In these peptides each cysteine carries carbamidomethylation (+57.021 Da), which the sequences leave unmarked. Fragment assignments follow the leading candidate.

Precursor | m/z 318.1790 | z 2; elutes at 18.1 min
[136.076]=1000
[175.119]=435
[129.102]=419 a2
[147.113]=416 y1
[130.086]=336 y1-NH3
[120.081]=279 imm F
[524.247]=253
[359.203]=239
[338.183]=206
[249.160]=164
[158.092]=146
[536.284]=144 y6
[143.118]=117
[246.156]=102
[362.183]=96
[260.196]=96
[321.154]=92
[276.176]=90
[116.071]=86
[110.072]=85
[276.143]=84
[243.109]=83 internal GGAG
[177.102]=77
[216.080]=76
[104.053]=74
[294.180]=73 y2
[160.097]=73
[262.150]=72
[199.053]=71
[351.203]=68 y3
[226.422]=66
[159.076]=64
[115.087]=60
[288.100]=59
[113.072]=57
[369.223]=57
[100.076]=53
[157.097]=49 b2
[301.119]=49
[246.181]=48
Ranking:
* VGGAGFK [confident, 99%]
Modified residues: none
Calculated mass: 634.3439 Da
Precursor mass error: -0.6 ppm
Intensity explained: 31%
Bond coverage: 5 of 6
Source protein: 3'(2'),5'-bisphosphate nucleotidase 1 (Dmel\CG7789, Q9VAG9)
Precursor neutral mass: 634.343 Da

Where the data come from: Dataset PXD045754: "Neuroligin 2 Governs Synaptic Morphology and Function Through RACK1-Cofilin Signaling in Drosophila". Sample source (organism): Drosophila melanogaster. Sample conditions: extract: affinity pull-down. Digestion: trypsin. For these measurements the instrument was Q Exactive and fragmentation was done by HCD.